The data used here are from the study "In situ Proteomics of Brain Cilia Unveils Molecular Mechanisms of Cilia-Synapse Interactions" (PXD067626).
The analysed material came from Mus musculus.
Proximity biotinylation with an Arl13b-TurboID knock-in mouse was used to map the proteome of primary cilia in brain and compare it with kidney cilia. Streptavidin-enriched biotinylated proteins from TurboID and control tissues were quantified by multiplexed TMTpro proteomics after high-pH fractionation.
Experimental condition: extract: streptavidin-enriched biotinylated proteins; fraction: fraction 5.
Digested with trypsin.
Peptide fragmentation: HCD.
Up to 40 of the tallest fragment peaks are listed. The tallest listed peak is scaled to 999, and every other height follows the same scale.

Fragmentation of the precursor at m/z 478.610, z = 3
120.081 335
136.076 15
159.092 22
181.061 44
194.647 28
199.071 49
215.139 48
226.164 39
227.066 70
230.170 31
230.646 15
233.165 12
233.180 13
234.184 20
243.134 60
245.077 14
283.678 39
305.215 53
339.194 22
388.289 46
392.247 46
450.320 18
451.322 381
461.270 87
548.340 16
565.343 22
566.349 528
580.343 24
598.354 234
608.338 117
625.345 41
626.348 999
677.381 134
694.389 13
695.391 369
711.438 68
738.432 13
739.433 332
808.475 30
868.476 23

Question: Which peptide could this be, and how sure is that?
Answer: {"[+304.2071]-SSFLEDK[+304.2071]": "fairly high"}

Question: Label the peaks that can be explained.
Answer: 451.322 [y1+], 226.164 [y1++], 566.349 [y2+], 283.678 [y2++], 695.391 [y3+], 808.475 [y4+], 392.247 [b1+], 626.348 [b3+], 739.433 [b4+], 868.476 [b5+], 548.340 [y2-H2O+], 677.381 [y3-H2O+], 339.194 [y3-H2O++], 461.270 [b2-H2O+], 608.338 [b3-H2O+], 598.354 [a3+], 711.438 [a4+], 215.139 [internal-LE-CO], 227.066 [internal-ED-H2O], 243.134 [internal-LE], 245.077 [internal-ED], 120.081 [imm F], 305.215 [tag ion]